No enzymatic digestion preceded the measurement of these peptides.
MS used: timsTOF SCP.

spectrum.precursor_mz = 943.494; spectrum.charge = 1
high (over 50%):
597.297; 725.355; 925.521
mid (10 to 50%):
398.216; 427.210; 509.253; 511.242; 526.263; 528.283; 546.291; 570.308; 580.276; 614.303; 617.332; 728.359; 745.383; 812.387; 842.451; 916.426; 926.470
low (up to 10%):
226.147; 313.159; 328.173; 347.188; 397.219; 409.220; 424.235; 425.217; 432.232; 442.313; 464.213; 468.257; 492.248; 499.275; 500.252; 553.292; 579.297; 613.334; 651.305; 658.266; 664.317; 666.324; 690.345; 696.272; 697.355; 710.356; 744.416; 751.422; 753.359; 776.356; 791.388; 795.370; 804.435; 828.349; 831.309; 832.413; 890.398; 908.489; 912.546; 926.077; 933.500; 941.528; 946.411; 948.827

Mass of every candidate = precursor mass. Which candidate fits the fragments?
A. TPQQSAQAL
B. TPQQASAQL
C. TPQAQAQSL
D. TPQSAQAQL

Option C. How many b and y ions does each candidate match? 4 for A, 5 for B, 9 for C and 4 for D.

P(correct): 99%
Marked peaks: 347.188: y3; 425.217: internal PQAQ; 526.263: b5; 528.283: y5-H2O; 546.291: y5; 579.297: b6-H2O; 580.276: b6-NH3; 597.297: b6; 617.332: y6; 697.355: a7; 725.355: b7; 728.359: y7-NH3; 745.383: y7; 795.370: b8-NH3; 812.387: b8; 842.451: y8; 926.470: precursor-NH3